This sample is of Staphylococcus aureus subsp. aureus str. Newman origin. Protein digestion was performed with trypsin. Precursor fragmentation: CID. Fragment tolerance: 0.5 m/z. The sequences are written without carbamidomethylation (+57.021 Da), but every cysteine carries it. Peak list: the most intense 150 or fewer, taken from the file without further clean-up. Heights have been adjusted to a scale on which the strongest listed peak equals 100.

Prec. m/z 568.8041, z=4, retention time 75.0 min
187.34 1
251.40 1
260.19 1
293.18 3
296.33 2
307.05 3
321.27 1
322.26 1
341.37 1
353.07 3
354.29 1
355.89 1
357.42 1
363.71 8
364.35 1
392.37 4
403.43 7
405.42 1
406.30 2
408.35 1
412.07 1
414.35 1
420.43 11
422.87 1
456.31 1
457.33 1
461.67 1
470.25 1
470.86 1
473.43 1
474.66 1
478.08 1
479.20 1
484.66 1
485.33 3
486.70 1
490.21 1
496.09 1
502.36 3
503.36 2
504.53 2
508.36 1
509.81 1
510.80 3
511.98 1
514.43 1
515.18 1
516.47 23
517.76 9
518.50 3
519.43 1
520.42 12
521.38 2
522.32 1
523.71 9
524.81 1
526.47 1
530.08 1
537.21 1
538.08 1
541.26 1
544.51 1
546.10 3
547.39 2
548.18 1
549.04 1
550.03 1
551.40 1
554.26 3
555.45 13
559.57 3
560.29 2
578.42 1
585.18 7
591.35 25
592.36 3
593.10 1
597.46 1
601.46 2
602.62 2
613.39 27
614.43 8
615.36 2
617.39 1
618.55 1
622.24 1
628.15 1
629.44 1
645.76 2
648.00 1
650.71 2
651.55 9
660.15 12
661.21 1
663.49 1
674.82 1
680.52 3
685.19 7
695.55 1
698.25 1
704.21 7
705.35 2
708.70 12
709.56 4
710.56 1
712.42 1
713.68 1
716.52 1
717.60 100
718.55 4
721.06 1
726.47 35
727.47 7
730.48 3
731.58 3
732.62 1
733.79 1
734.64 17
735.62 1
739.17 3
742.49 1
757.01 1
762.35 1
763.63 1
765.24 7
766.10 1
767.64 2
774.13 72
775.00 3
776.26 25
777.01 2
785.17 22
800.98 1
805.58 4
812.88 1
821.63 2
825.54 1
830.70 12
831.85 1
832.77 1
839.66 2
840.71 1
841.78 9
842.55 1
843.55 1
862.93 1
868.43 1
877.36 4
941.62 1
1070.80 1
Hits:
1. HIYAQIIDDNKGVTLAQASSK, 99%
Formula: C99H162N28O33
Calculated mass: 2271.1859 Da
Precursor error: +0.6 ppm
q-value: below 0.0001
Source protein: Large ribosomal subunit protein uL18 (rplR, A6QJ76)
Protein's organism: Staphylococcus aureus
Fragment matches:
296.33: y6^2+
363.71: b6^2+
392.37: y4
403.43: y8^2+
420.43: b7^2+
485.33: b4
502.36: y5-H2O
516.47: y15^3+
520.42: y5
521.38: y5 isotope
523.71: b14^3+
591.35: y6
602.62: y12^2+
613.39: b5
614.43: b5 isotope
660.15: y13^2+
685.19: b12^2+
717.60: y14^2+
726.47: b6
727.47: b6 isotope
734.64: b13^2+
774.13: y15^2+
776.26: b14-H2O^2+
785.17: b14^2+
805.58: y8
830.70: y16^2+
839.66: b7
840.71: b7 isotope
841.78: b15^2+